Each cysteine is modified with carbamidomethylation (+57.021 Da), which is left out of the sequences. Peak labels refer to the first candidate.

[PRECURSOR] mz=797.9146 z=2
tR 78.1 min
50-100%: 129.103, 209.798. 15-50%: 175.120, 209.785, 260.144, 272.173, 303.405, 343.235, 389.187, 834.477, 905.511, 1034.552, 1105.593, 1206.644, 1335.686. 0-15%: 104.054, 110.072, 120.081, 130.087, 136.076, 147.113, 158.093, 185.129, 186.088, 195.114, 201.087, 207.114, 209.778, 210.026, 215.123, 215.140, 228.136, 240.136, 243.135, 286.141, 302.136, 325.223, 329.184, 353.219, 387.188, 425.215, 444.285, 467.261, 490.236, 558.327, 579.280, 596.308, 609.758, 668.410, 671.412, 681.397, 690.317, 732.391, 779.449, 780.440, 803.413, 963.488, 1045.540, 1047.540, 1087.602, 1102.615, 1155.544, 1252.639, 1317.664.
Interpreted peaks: 147.11 y1 +K; 343.24 y3 +PV; 444.29 y4 +T; 558.33 y5 +N; 671.41 y6 +L; 834.48 y7 +Y; 905.51 y8 +A; 1034.55 y9 +E; 1105.59 y10 +A; 1206.64 y11 +T; 1335.69 y12 +E; 732.39 y13²⁺ +K; 260.14 b2 +MK; 389.19 b3 +E; 490.24 b4 +T; 690.32 b6 +AE; 129.10 y1-H2O; 130.09 y1-NH3; 325.22 y3-H2O; 1317.66 y12-H2O; 302.14 int. ETA; 329.18 int. LNT; 104.05 immonium M; 136.08 immonium Y
Peptide: MKETAEAYLNTPVK (confidence 0.99)
Modifications: none
Calculated mass: 1593.8072 Da
Intensity explained: 51%
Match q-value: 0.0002
Protein's organism: Drosophila melanogaster
Neutral mass: 1593.815 Da

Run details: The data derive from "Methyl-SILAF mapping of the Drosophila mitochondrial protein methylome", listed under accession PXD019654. Organism(s): Drosophila melanogaster. The enzyme used for digestion was trypsin. Frag. method: HCD.